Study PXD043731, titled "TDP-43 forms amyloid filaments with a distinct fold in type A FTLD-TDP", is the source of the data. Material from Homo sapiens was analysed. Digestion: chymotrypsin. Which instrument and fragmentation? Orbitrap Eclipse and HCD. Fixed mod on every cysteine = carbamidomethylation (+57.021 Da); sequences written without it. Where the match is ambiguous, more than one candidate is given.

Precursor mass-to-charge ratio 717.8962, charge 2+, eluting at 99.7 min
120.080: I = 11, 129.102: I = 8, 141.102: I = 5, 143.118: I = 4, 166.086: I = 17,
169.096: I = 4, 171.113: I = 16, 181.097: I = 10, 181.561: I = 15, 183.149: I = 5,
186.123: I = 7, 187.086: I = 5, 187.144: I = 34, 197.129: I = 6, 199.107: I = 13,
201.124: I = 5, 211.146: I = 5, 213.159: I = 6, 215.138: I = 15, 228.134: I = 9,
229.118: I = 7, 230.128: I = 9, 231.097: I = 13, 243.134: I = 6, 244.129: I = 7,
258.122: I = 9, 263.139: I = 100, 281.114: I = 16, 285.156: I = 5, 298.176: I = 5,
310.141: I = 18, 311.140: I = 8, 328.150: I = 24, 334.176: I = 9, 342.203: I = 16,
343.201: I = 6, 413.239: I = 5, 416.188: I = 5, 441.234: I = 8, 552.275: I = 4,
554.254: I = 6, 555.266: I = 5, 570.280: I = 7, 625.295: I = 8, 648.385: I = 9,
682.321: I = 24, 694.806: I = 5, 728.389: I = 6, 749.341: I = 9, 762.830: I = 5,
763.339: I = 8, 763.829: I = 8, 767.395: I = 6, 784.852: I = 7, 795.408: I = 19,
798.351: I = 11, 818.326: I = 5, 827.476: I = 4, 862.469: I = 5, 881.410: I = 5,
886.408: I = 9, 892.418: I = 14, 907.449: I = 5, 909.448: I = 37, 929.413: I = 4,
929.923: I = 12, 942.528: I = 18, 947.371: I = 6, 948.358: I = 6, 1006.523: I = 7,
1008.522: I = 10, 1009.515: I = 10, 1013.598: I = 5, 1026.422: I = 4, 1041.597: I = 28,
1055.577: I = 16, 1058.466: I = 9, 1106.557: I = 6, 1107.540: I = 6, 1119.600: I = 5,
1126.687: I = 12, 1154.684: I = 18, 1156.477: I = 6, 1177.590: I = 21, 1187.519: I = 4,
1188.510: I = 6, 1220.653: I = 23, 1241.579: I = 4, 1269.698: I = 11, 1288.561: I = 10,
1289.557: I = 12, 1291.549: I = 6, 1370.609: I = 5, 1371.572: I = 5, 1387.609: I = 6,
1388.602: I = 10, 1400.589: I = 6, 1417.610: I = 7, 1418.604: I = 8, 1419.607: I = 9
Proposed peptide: TITLVREEVIDF [high, 99%]
Modified residues: none; Share of listed intensity explained: 24%; Bond coverage: 8 of 11; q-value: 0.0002; Order not fixed by the main ion series: T1-I2, R6-E8
Assignments: 120.080 immonium F; 166.086 y1; 187.144 a2; 197.129 b2-H2O; 215.138 b2; 281.114 y2; 298.176 b3-H2O; 342.203 int(EVI); 907.449 y7; 942.528 b8; 1006.523 y8; 1013.598 a9; 1041.597 b9; 1119.600 y9; 1126.687 a10; 1154.684 b10; 1220.653 y10; 1269.698 b11